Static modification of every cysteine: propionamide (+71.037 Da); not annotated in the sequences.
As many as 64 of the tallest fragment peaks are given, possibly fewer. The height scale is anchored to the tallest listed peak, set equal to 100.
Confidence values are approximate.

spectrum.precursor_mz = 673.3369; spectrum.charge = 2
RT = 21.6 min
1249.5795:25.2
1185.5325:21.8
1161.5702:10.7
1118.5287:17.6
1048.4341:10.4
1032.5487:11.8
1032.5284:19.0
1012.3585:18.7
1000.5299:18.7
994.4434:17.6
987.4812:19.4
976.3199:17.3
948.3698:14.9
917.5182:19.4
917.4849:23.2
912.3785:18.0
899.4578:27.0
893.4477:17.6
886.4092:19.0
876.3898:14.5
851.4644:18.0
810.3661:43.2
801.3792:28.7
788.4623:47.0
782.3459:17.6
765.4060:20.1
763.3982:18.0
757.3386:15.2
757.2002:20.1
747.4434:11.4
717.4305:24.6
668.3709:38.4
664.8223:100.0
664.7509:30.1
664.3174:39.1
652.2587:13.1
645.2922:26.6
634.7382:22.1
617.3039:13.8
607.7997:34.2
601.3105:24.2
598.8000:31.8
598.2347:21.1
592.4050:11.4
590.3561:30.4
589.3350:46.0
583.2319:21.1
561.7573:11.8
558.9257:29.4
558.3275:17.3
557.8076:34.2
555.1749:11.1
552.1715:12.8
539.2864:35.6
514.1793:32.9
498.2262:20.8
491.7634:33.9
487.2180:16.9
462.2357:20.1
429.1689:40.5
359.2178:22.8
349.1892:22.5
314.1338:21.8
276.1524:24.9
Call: PSEDEAKAETIR (almost certain)
PTMs: none | Precursor error: +5.3 ppm | Share of listed intensity explained: 29% | Bonds covered: 6 of 11 | Taxon: Homo sapiens | Precursor neutral mass: 1344.659 Da | Peptide ends: one end was not made by the enzyme
Assignments: 589.3350 (y5), 717.4305 (y6), 359.2178 (y6^2), 788.4623 (y7), 917.5182 (y8), 1032.5284 (y9), 1161.5702 (y10), 314.1338 (b3), 429.1689 (b4), 757.3386 (b7), 810.3661 (b8-H2O), 664.3174 (prec-H2O^2), 664.8223 (prec-NH3^2)

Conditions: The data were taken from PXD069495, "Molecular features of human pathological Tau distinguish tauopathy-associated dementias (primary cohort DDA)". The sample comes from Homo sapiens. Cortex homogenised, sarkosyl-insoluble fraction isolated by ultracentrifugation, FASP trypsin digestion with acrylamide alkylation, C18 desalting; nanoElute C18 90 min gradient on timsTOF Pro in DDA-PASEF mode. Conditions of this sample: material: cerebral cortex; clinical group: chronic traumatic encephalopathy; extract: sarkosyl-insoluble fraction. enzyme=trypsin. Measured on timsTOF Pro.